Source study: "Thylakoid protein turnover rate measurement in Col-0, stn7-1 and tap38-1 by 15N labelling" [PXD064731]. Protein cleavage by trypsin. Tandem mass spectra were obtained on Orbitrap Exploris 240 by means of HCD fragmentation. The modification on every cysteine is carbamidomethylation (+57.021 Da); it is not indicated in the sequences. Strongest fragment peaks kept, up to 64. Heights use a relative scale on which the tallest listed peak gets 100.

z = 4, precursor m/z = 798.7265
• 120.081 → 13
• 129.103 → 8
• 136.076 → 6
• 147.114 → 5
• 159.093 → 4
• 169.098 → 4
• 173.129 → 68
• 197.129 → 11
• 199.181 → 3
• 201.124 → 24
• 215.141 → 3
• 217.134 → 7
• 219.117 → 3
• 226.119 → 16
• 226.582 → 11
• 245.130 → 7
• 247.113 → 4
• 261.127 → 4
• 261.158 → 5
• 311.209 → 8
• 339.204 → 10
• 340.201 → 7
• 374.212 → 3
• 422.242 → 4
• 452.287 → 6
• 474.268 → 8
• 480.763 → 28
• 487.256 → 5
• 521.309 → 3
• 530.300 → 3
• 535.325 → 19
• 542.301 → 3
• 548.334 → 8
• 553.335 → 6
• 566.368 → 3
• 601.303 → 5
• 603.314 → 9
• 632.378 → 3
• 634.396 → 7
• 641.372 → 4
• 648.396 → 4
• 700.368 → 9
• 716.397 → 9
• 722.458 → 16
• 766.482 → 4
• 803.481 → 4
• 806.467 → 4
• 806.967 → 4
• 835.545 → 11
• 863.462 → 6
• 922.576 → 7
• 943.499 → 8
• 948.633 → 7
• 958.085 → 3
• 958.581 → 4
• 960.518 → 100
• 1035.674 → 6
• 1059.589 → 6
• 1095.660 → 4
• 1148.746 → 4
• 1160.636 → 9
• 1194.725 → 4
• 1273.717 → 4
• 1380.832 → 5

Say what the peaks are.
y8 960.518 | a2 173.129 | y8 2+ 480.763 | b2 201.124 | internal-PAG 226.119 | imm(F) 120.081 | internal-VP 197.129 | internal-PAGL 339.204 | internal-PFLENV 700.368 | y6 716.397 | y10 1160.636 | y5 603.314 | y8-NH3 943.499 | y4 474.268 | y1-H2O 129.103 | internal-PNK 340.201 | internal-PF 245.130 | b9 922.576 | internal-PF-CO 217.134 | internal-PAGLL 452.287 | y7 863.462 | b10 1035.674 | y9 1059.589 | internal-PAGLLT 553.335 | internal-PFLE 487.256 | y1 147.114 | y2 261.158 | internal-PFLEN 601.303 | internal-M[+15.9949]V 247.113 | internal-PA 169.098 | b7 766.482 | y15 2+ 13C 806.967 | internal-LM[+15.9949] 261.127 | y11 1273.717 | b11 1148.746 | b12 2+ 648.396 | y15 2+ 806.467 | internal-M[+15.9949]V-CO 219.117 | b11-NH3 2+ 566.368 | internal-LT 215.141 | y9 2+ 530.300 | internal-LLM[+15.9949] 374.212

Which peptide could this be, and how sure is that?
TVPNKLLGVLLM[+15.9949]VSVPAGLLTVPFLENVNK
Confidence: almost certain